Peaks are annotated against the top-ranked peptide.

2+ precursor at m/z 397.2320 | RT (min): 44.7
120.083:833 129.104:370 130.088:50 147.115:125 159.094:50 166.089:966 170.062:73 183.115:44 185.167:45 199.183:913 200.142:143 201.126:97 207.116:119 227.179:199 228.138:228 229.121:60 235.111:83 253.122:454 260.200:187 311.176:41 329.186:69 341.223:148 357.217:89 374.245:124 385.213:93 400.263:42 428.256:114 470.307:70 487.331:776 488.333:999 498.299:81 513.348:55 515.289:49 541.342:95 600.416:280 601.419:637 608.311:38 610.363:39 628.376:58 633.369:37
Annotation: 166.089 is y1+ +F, 253.122 is y2+ +S, 200.142 is b2+ +AK, 329.186 is b3+ +E, 428.256 is b4+ +V, 541.342 is b5+ +L, 628.376 is b6+ +S, 235.111 is y2-H2O+, 183.115 is b2-NH3+, 311.176 is b3-H2O+, 610.363 is b6-H2O+, 400.263 is a4+, 513.348 is a5+, 357.217 is internal KEV, 470.307 is internal KEVL, 120.083 is imm(F)
Candidate peptides:
  AKEVLSF (confidence 0.99)
Intensity explained: 36%
Bond coverage: 5 of 6
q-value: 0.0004
Protein match: Alpha-ketoacid dehydrogenase subunit beta (pdhB, A0A1D2LSI4)
Taxon: Brochothrix thermosphacta
Measured neutral mass: 792.449 Da
Residues the ladder does not order: A1-K2

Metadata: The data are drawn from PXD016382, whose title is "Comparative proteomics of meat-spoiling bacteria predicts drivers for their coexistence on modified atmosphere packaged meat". The protease used was trypsin. Instrument: Q Exactive HF-X, HCD.